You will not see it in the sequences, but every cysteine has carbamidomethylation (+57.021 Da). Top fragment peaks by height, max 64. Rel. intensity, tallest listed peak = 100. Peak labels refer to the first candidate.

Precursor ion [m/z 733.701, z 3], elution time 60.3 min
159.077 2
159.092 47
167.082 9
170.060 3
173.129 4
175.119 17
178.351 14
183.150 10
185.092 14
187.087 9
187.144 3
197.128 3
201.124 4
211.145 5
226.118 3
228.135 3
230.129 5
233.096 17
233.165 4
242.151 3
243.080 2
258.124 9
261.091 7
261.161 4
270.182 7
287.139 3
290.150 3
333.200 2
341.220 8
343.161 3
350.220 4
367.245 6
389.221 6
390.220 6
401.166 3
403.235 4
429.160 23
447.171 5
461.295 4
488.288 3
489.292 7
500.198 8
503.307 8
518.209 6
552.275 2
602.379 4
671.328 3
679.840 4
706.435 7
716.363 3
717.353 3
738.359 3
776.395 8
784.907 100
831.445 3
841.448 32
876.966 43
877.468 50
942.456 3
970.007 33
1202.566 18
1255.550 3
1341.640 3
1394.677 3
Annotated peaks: y1 +R = 175.119, y3²⁺ +FE = 226.118, y4 +T = 552.275, y5 +W = 738.359, y7 +GF = 942.456, y9 +PY = 1202.566, y10²⁺ +R = 679.840, y12²⁺ +PI = 784.907, y13²⁺ +L = 841.448, y14²⁺ +A = 876.966, y15²⁺ +W = 970.007, b2 +EM = 261.091, b3 +W = 447.171, b4 +A = 518.209, y2-NH3 = 287.139, y10-NH3 = 1341.640, y10-NH3²⁺ = 671.328, y12-NH3²⁺ = 776.395, b2-H2O = 243.080, b3-H2O = 429.160, b4-H2O = 500.198, a2 = 233.096, int(LP-CO) = 183.150, int(LP) = 211.145, int(WA-CO) = 230.129, int(WA) = 258.124, int(PIR) = 367.245, imm W = 159.092, y14²⁺ M+1 = 877.468
Suggested sequence: EMWALPIRPYGFWTFER
P(correct): 99%
Also possible: nothing close
Chemical formula: C107H147N25O24S
Calculated monoisotopic mass: 2198.0772 Da
Matched intensity: 74%
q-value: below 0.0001
From protein: (thale cress) hypothetical protein (AXX17_At1g61270, A0A178W1I8)
Organism: Arabidopsis thaliana

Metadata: Organism: Arabidopsis thaliana. Experimental condition: material: whole seedlings; time: 11 days old. The digestion used trypsin. Instrument: Orbitrap Fusion Lumos; fragmentation: HCD.